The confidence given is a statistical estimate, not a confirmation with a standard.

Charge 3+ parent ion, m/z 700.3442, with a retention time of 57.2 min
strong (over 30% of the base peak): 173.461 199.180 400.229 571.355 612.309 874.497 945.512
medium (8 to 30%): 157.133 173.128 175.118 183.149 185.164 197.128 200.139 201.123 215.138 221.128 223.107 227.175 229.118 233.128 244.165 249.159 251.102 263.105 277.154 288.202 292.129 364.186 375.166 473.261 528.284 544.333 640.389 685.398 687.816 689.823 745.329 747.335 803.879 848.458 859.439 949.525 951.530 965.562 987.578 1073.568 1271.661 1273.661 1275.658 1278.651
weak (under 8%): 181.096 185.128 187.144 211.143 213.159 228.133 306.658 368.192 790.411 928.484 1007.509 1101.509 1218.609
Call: GNDNVSYLYQPYNPSVLR
Assignment confidence: 90%
Not ruled out: -
Modifications: none | Calculated mass: 2098.0120 Da | Error: -0.6 ppm | Intensity explained: 28% | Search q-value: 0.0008 | Residues the ladder does not order: G1-Y9, P14-V16
Matched peaks: y1 at 175.118, y2 at 288.202, int SYL at 364.186, int PYN at 375.166, y8++ at 473.261, y9-H2O++ at 528.284, y5 at 571.355, y6 at 685.398, y7 at 848.458, y8-NH3 at 928.484, y8 at 945.512, y9 at 1073.568

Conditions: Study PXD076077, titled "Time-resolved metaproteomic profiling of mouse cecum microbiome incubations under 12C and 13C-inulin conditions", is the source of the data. Mouse cecal microbial communities were incubated anaerobically in diluted medium with inulin, either unlabeled or uniformly 13C-labeled, to trace substrate assimilation into proteins by proteomic stable isotope probing. Samples were taken over a 24-hour time course (0–24 h) with biological replicates and analysed by label-free metaproteomics. The enzyme used for digestion was trypsin. Fragment spectra were generated by HCD and measured on Orbitrap Fusion.